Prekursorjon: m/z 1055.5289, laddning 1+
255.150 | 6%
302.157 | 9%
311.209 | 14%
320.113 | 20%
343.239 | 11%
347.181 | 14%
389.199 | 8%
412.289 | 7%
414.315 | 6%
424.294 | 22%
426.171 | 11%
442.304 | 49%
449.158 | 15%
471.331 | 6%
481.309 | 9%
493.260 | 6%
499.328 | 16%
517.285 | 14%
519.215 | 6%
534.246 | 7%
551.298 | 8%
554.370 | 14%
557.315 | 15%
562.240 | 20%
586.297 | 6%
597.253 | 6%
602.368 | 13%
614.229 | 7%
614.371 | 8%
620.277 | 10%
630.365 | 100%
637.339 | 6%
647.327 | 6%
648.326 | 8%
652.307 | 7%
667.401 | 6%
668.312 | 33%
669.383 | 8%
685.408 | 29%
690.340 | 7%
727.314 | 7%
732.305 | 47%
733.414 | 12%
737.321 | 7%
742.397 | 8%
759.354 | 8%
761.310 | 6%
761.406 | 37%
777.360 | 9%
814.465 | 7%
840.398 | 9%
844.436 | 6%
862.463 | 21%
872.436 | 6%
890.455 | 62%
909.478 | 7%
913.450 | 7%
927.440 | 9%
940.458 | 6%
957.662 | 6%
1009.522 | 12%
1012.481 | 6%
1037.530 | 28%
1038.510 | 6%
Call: KSIIGMMEF
Reliability: near certain
Precursor error: +2.4 ppm | Intensity explained: 53% | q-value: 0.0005 | Neutral mass: 1054.522 Da | Residues the ladder does not order: none
Assignments:
255.150 | 6% "n/a"
302.157 | 9% "internal-IGM"
311.209 | 14% "n/a"
320.113 | 20% "internal-GMM"
343.239 | 11% "n/a"
347.181 | 14% "n/a"
389.199 | 8% "n/a"
412.289 | 7% "n/a"
414.315 | 6% "a4"
424.294 | 22% "b4-H2O"
426.171 | 11% "y3"
442.304 | 49% "b4"
449.158 | 15% "internal-GMME"
471.331 | 6% "a5"
481.309 | 9% "b5-H2O"
493.260 | 6% "n/a"
499.328 | 16% "b5"
517.285 | 14% "n/a"
519.215 | 6% "n/a"
534.246 | 7% "n/a"
551.298 | 8% "n/a"
554.370 | 14% "n/a"
557.315 | 15% "n/a"
562.240 | 20% "n/a"
586.297 | 6% "n/a"
597.253 | 6% "n/a"
602.368 | 13% "a6"
614.229 | 7% "y5"
614.371 | 8% "n/a"
620.277 | 10% "n/a"
630.365 | 100% "b6"
637.339 | 6% "n/a"
647.327 | 6% "n/a"
648.326 | 8% "n/a"
652.307 | 7% "n/a"
667.401 | 6% "n/a"
668.312 | 33% "n/a"
669.383 | 8% "n/a"
685.408 | 29% "n/a"
690.340 | 7% "n/a"
727.314 | 7% "y6"
732.305 | 47% "n/a"
733.414 | 12% "a7"
737.321 | 7% "n/a"
742.397 | 8% "n/a"
759.354 | 8% "n/a"
761.310 | 6% "n/a"
761.406 | 37% "b7"
777.360 | 9% "n/a"
814.465 | 7% "n/a"
840.398 | 9% "y7"
844.436 | 6% "n/a"
862.463 | 21% "a8"
872.436 | 6% "b8-H2O"
890.455 | 62% "b8"
909.478 | 7% "n/a"
913.450 | 7% "n/a"
927.440 | 9% "y8"
940.458 | 6% "n/a"
957.662 | 6% "n/a"
1009.522 | 12% "n/a"
1012.481 | 6% "n/a"
1037.530 | 28% "precursor-H2O"
1038.510 | 6% "precursor-NH3"

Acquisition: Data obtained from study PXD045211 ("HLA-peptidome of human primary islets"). Organism(s): Homo sapiens. Experimental condition: material: pancreatic islets; clinical group: non-diabetic donor; treatment: none (untreated); extract: HLA class I-bound peptides (W6/32 immunoprecipitation). The samples were not digested with a protease. MS instrument: timsTOF SCP.